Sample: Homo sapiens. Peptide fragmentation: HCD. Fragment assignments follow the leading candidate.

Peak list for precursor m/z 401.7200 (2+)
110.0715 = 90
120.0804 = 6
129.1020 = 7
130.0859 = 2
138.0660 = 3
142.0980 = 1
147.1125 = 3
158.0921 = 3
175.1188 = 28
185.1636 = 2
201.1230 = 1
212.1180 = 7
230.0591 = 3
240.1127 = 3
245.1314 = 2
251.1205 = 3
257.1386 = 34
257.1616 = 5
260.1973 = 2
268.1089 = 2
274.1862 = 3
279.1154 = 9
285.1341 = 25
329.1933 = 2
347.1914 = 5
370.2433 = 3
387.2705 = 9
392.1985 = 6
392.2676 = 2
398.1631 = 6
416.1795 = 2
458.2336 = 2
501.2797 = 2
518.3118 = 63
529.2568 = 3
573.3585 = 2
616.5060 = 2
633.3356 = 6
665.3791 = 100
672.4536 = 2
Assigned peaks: {"110.0715": "immonium H", "120.0804": "immonium F", "158.0921": "y1-NH3", "175.1188": "y1", "245.1314": "int(ML)", "251.1205": "int(FM-CO)", "257.1386": "a2", "257.1616": "y2-NH3", "274.1862": "y2", "279.1154": "int(FM)", "285.1341": "b2", "370.2433": "y3-NH3", "387.2705": "y3", "392.1985": "int(FML)", "398.1631": "b3-H2O", "501.2797": "y4-NH3", "518.3118": "y4", "529.2568": "b4", "665.3791": "y5"}
Shortlist:
1. HFMLVR, 90%
PTMs: none
Chemical formula: C37H59N11O7S
Monoisotopic mass: 801.4320 Da
Mass error: -8.1 ppm
Backbone bonds with an ion: 5 of 5
Observed mass: 801.425 Da
Stretches of unproven order: none